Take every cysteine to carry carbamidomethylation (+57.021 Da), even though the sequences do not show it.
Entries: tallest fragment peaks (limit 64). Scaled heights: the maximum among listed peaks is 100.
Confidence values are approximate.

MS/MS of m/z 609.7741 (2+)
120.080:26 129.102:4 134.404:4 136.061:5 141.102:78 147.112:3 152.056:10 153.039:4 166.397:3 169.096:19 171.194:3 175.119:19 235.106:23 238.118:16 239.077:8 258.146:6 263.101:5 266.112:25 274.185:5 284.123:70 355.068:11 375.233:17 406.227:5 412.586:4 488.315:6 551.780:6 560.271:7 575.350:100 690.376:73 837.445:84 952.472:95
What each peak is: 175.119 is y1+; 274.185 is y2+; 375.233 is y3+; 488.315 is y4+; 575.350 is y5+; 690.376 is y6+; 837.445 is y7+; 952.472 is y8+; 169.096 is b2-H3PO4+; 284.123 is b3-H3PO4+; 239.077 is a2+; 235.106 is internal-DF-CO; 263.101 is internal-DF; 120.080 is imm(F)
Assignment: S[Phospho]VDFDSLTVR [confident, 99%]
Elemental formula: C49H80N13O21P; Theoretical neutral mass: 1217.5329 Da; Explained intensity: 74%; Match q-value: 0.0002; From protein: CD2-associated protein (CD2AP, Q9Y5K6); Position in protein: 458-467; Taxon: Homo sapiens; Observed mass: 1217.534 Da; Order not shown by the fragments: S1-V2

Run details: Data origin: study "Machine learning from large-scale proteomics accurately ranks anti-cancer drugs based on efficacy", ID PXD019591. Organism of origin: Homo sapiens. Recorded for this sample: material: cancer cell line. Enzyme: trypsin. For these measurements the instrument was Q Exactive Plus.